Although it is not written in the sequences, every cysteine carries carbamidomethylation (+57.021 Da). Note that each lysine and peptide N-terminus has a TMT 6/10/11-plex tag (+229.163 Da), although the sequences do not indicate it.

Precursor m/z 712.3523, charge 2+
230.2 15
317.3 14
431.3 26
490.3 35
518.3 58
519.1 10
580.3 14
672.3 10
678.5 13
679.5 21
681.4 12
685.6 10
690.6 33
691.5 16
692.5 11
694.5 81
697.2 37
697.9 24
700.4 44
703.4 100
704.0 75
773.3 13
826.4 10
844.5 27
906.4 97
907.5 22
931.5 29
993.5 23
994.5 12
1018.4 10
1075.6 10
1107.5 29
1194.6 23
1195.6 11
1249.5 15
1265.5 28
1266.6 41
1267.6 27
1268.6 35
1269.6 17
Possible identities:
- SNSPGTASSGSSR (near certain)
Mods: only the fixed ones
Precursor error: -0.1 ppm
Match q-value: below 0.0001
Protein match: Zinc finger C2HC domain-containing protein 1A (ZC2HC1A, Q96GY0)
Protein positions: 177-189
Taxon: Homo sapiens
Precursor neutral mass: 1422.690 Da
Marked peaks: 317.3 -> b1 or y7-H2O^2+ | 431.3 -> b2 | 490.3 -> a3 | 518.3 -> b3 | 580.3 -> y6 | 672.3 -> b5 | 703.4 -> parent-H2O^2+ | 773.3 -> b6 | 826.4 -> b7-H2O | 844.5 -> b7 | 906.4 -> y10 | 907.5 -> y10 M+1 | 931.5 -> b8 | 993.5 -> y11 | 994.5 -> y11 M+1 | 1018.4 -> b9 | 1075.6 -> b10 | 1107.5 -> y12 | 1249.5 -> b12

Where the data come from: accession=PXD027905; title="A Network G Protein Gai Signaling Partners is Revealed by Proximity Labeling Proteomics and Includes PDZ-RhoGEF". The sample was taken from Homo sapiens. Cleaved with trypsin. Acquisition: CID on Orbitrap Fusion. Fragments were measured at unit resolution, so match them within 0.5 m/z.